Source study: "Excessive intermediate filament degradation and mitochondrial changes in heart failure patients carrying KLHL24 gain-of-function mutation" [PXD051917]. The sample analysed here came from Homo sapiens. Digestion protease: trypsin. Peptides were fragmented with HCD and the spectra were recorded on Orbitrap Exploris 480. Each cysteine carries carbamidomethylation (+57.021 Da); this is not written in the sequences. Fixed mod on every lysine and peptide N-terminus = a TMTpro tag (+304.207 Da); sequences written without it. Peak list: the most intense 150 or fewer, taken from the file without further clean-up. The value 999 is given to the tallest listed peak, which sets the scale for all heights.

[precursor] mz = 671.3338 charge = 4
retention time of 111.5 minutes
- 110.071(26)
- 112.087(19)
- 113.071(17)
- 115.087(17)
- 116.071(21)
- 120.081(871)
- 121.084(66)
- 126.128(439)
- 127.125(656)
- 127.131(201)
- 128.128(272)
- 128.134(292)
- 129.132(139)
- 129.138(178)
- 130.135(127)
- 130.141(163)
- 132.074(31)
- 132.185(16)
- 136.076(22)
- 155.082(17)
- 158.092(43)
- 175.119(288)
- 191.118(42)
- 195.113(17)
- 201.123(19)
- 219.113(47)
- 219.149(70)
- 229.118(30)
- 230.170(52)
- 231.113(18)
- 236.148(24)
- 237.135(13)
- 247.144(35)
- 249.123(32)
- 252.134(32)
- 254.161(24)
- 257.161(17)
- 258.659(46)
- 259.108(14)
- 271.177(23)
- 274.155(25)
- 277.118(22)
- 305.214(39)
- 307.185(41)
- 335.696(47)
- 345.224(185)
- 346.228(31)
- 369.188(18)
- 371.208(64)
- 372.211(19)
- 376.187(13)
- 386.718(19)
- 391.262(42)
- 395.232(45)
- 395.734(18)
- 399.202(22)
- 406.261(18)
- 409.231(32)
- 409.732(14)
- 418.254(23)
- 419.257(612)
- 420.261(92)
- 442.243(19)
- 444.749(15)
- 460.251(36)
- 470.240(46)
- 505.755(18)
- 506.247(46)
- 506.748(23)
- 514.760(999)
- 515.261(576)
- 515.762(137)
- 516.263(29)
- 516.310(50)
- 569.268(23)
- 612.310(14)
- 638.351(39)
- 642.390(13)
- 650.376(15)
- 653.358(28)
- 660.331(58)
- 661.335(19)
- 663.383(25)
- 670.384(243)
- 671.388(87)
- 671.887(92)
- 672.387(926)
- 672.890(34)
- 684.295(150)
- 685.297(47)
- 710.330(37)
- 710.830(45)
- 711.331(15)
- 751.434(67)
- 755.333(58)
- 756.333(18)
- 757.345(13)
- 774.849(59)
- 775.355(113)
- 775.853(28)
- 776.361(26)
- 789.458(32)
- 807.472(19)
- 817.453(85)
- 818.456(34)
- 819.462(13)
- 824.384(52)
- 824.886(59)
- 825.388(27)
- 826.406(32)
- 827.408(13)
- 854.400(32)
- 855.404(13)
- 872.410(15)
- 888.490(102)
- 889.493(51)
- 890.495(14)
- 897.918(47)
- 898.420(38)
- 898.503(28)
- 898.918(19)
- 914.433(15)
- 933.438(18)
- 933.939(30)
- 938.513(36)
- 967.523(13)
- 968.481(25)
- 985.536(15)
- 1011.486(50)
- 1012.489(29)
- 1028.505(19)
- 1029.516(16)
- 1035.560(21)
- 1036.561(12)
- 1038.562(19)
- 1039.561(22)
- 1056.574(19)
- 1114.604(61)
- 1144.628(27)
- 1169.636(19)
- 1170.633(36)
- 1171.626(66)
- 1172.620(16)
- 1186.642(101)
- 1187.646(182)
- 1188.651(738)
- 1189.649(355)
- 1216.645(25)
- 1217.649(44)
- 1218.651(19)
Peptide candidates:
  NPPGFAFVEFEDPRDAEDAVR (very strong, 99%)
Modified residues: only the fixed ones | Share of listed intensity explained: 66% | Cleavages seen: 13 of 20 | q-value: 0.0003 | From protein: Serine/arginine-rich splicing factor 7 (SRSF7, Q16629) | Residues: 45-65 | Organism: Homo sapiens | Neutral mass: 2681.306 Da
What each peak is: 112.087 imm. R-NH3, 120.081 imm. F, 121.084 imm. F 13C, 126.128 reporter, 127.125 reporter, 127.131 reporter, 128.128 reporter, 128.134 reporter, 129.132 reporter, 129.138 reporter, 130.135 reporter, 130.141 reporter, 155.082 int. PG, 158.092 y(1)-NH3, 175.119 y(1), 191.118 int. FA-CO, 195.113 int. PP, 201.123 int. VE-CO, 219.113 int. FA, 219.149 int. FV-CO, 229.118 int. VE, 247.144 int. FV, 249.123 int. EF-CO, 252.134 int. PPG, 254.161 int. PR, 257.161 y(2)-NH3, 259.108 int. EF-H2O, 277.118 int. EF, 305.214 intact tag, 345.224 y(3), 346.228 y(3) 13C, 369.188 int. DPR, 376.187 int. FVE, 391.262 a(1), 399.202 int. PPGF, 419.257 b(1), 420.261 b(1) 13C, 442.243 y(4)-H2O, 460.251 y(4), 470.240 int. PPGFA, 505.755 y(9)-H2O^2+, 506.247 y(9)-NH3^2+, 506.748 y(9)-NH3^2+ 13C, 514.760 y(9)^2+, 515.261 y(9)^2+ 13C, 515.762 y(9)^2+ 13C2, 516.263 y(9)^2+ 13C3, 516.310 b(2), 569.268 int. PRDAE, 653.358 b(4)-NH3, 660.331 y(6), 661.335 y(6) 13C, 684.295 int. PRDAED, 685.297 int. PRDAED 13C, 710.330 y(12)^2+, 710.830 y(12)^2+ 13C, 711.331 y(12)^2+ 13C2, 774.849 y(13)^2+, 775.355 y(7), 776.361 y(7) 13C, 789.458 a(5), 817.453 b(5), 818.456 b(5) 13C, 819.462 b(5) 13C2, 824.384 y(14)^2+, 824.886 y(14)^2+ 13C, 825.388 y(14)^2+ 13C2, 888.490 b(6), 889.493 b(6) 13C, 890.495 b(6) 13C2, 897.918 y(15)^2+, 898.420 y(15)^2+ 13C, 898.918 y(15)^2+ 13C2, 914.433 y(8)-NH3, 933.438 y(16)^2+, 933.939 y(16)^2+ 13C, 1011.486 y(9)-NH3, 1012.489 y(9)-NH3 13C, 1028.505 y(9), 1029.516 y(9) 13C, 1035.560 b(7), 1036.561 b(7) 13C